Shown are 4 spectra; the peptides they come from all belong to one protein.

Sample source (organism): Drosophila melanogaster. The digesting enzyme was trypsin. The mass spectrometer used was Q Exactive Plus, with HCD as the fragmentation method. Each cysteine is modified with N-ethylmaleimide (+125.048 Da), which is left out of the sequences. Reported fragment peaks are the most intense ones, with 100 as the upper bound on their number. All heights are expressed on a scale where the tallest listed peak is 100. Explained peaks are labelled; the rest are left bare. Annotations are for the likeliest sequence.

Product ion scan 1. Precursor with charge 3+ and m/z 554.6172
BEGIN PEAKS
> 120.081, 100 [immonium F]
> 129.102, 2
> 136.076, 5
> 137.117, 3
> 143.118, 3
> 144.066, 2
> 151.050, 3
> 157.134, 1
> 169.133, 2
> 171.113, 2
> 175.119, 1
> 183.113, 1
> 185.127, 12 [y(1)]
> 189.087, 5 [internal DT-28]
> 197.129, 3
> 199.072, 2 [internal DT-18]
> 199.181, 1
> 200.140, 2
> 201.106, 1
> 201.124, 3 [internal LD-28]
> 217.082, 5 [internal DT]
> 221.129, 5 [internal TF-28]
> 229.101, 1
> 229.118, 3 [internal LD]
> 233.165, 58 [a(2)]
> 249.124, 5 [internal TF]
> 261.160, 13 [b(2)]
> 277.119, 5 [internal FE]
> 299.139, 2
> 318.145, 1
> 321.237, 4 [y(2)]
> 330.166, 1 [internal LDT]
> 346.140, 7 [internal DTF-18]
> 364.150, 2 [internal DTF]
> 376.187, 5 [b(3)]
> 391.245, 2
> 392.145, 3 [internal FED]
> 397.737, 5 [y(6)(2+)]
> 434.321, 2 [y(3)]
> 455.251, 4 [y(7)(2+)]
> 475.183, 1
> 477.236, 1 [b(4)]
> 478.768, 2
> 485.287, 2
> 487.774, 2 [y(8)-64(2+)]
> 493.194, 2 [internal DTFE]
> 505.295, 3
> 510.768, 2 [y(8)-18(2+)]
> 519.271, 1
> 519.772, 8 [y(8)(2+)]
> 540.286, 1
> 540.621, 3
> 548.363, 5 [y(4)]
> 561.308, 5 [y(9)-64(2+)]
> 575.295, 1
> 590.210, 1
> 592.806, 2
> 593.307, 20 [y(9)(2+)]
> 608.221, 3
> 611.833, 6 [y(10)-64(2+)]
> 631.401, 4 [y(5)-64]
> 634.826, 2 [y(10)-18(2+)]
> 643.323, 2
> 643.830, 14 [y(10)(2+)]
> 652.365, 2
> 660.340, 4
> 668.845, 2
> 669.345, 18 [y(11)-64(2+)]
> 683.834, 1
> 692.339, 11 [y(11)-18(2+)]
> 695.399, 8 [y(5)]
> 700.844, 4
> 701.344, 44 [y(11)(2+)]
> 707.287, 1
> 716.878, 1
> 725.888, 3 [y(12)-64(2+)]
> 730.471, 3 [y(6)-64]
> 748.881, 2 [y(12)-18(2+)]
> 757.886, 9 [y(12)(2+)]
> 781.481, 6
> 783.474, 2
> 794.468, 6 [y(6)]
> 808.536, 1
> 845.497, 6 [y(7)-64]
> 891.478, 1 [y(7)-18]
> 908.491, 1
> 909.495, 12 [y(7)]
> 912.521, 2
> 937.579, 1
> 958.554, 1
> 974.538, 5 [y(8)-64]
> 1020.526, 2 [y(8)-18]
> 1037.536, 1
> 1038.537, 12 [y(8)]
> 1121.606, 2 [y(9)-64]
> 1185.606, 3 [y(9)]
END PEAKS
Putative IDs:
#1 FLDTFEDVM(ox)NLK(+8)R(+10) (99%)

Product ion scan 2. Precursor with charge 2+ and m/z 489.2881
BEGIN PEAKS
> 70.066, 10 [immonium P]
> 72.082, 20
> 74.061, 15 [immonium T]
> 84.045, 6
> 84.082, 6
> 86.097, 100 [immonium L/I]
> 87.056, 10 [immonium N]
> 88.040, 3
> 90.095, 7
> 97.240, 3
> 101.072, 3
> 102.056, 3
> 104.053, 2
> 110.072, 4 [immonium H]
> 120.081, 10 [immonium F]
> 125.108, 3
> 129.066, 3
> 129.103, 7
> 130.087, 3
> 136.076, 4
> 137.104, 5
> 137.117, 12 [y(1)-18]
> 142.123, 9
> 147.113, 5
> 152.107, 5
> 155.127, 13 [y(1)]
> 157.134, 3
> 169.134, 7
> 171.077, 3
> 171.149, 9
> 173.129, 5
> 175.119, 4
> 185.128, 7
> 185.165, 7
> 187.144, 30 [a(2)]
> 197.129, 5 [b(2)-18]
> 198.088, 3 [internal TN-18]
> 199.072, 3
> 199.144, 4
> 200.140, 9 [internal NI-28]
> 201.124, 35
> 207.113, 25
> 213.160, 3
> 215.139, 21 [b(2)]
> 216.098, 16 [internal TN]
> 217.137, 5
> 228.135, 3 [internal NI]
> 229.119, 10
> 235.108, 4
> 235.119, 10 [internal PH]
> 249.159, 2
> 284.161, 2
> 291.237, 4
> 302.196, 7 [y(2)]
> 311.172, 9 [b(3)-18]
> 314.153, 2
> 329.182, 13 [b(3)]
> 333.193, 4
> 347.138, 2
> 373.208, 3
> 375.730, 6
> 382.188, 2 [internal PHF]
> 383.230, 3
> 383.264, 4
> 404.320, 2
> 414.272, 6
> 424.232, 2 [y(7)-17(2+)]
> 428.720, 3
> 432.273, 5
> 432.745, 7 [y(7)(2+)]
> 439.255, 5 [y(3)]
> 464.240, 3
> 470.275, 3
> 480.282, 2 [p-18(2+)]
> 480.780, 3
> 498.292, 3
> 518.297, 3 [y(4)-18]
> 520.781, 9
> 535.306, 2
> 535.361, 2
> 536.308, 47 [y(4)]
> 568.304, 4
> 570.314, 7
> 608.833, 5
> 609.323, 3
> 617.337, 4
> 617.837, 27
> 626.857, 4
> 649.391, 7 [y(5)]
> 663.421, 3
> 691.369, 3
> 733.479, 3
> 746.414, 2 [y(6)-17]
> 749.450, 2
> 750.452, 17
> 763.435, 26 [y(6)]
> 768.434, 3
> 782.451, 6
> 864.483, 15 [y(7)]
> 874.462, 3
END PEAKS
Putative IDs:
#1 LTNIPHFK(+8) (99%)

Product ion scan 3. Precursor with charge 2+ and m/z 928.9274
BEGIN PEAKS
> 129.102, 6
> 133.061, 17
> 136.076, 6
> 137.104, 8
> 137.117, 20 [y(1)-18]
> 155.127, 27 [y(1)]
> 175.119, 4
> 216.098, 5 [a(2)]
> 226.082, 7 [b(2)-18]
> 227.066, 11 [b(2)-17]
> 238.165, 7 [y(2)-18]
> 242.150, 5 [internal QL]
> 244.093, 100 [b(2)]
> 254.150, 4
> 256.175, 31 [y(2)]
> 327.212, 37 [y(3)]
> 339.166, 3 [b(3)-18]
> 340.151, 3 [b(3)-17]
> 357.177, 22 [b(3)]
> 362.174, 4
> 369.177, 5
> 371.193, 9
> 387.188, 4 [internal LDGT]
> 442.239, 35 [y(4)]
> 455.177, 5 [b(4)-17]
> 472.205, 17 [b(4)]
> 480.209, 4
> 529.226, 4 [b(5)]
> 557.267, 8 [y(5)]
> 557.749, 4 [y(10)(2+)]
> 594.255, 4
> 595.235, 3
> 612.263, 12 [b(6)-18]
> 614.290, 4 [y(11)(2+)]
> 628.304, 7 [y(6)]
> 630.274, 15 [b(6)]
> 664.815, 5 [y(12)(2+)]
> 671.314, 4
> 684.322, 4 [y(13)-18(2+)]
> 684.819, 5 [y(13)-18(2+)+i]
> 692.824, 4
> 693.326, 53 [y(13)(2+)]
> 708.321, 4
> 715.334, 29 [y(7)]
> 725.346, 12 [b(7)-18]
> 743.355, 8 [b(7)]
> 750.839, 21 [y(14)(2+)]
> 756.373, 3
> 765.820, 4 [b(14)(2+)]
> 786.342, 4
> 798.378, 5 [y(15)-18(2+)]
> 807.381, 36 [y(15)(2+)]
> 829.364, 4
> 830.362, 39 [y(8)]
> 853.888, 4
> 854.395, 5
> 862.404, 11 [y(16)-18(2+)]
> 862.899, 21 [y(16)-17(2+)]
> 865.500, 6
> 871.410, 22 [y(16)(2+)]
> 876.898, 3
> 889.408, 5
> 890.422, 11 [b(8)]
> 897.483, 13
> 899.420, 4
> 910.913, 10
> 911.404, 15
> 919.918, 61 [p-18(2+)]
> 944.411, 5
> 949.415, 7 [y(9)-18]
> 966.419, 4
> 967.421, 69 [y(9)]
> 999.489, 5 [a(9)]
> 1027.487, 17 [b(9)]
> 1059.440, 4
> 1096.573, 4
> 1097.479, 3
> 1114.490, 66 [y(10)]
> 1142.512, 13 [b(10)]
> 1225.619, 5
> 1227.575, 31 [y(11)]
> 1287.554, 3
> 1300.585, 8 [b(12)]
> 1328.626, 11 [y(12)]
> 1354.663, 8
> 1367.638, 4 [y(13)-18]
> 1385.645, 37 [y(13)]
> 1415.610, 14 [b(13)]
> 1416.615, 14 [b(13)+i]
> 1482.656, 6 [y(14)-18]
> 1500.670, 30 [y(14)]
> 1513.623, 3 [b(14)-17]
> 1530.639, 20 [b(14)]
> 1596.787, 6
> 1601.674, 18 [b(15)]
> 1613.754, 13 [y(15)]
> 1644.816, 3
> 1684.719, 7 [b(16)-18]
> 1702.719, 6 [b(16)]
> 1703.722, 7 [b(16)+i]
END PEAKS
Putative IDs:
#1 DQLDGTLFHDSADDATK(+8) (99%)

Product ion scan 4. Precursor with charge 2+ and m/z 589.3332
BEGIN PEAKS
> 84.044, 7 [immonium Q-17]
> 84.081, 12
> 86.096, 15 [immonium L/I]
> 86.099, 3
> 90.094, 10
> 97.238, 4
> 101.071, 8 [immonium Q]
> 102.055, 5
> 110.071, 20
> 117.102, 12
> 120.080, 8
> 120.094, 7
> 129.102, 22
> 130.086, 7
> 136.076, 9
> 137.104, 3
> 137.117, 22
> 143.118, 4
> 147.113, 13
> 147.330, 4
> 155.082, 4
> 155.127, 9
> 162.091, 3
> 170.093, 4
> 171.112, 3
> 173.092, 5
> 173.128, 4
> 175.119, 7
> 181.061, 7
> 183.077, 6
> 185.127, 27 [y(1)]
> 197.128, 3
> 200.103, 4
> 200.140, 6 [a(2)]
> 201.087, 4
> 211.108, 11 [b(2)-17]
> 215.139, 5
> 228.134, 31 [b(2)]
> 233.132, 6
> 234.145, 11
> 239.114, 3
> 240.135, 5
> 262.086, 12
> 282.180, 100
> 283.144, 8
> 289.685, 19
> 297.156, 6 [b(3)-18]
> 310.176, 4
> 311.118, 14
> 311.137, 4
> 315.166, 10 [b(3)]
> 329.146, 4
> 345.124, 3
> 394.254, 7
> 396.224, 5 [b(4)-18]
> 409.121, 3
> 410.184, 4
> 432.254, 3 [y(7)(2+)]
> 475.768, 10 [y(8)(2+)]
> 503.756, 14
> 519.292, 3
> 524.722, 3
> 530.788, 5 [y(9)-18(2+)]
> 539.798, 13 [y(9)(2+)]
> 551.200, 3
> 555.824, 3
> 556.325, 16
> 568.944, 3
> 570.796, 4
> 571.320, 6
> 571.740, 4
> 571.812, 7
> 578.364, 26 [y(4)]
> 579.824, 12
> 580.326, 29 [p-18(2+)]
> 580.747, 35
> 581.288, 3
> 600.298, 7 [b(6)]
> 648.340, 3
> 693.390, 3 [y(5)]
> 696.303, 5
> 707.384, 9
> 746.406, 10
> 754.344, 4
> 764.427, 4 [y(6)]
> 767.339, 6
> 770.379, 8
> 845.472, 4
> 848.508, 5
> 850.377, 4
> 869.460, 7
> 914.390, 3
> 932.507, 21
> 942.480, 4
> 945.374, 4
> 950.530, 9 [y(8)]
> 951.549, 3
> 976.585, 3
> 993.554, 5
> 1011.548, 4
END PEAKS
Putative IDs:
#1 VQSVADLNR(+10)R(+10) (99%)

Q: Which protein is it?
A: Zinc finger protein ZPR1 (Zpr1, Q9W379).

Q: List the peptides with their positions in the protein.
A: VQSVADLNRR (99-108), LTNIPHFK (274-281), DQLDGTLFHDSADDATK (365-381), FLDTFEDVMNLKR (387-399).

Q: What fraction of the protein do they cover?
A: In residues: 48 of 457, or 11%.